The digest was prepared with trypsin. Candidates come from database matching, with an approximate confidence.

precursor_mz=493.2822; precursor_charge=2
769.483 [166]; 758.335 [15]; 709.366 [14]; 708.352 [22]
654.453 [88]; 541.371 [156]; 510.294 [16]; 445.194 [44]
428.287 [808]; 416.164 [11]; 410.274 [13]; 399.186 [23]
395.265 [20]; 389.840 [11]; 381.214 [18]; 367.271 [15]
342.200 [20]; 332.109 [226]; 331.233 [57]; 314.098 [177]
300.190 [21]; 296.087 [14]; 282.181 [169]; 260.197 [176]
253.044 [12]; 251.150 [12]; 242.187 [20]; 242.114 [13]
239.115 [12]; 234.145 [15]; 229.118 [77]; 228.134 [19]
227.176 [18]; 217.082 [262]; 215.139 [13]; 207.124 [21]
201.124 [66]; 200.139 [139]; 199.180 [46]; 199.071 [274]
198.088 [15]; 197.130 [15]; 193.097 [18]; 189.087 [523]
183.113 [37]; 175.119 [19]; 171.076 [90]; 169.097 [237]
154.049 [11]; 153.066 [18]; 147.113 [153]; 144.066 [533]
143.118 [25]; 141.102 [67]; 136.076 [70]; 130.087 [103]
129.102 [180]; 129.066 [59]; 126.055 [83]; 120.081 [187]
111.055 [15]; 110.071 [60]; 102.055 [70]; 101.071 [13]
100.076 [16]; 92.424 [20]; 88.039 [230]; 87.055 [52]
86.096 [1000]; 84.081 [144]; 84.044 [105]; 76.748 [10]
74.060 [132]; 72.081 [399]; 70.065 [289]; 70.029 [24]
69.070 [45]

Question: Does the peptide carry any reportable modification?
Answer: No, there is none to report.

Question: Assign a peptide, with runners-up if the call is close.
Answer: DTDLIPALK
ID confidence: 99%
Runners-up: n/a

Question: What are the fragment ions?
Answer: 70.065 is imm P | 74.060 is imm T | 84.081 is imm K-17 | 86.096 is imm L/I | 88.039 is a1 | 129.102 is y1-18 | 130.087 is y1-17 | 141.102 is int PA-28 | 147.113 is y1 | 169.097 is int PA | 189.087 is a2 | 199.071 is b2-18 | 199.180 is int LI-28 | 201.124 is int DL-28 | 217.082 is b2 | 227.176 is int LI | 229.118 is int DL | 242.187 is y2-18 | 260.197 is y2 | 282.181 is int IPA | 314.098 is b3-18 | 331.233 is y3 | 332.109 is b3 | 342.200 is int DLI | 395.265 is int LIPA | 410.274 is y4-18 | 428.287 is y4 | 445.194 is b4 | 541.371 is y5 | 654.453 is y6 | 708.352 is b7-18 | 709.366 is b7-18 isotope | 769.483 is y7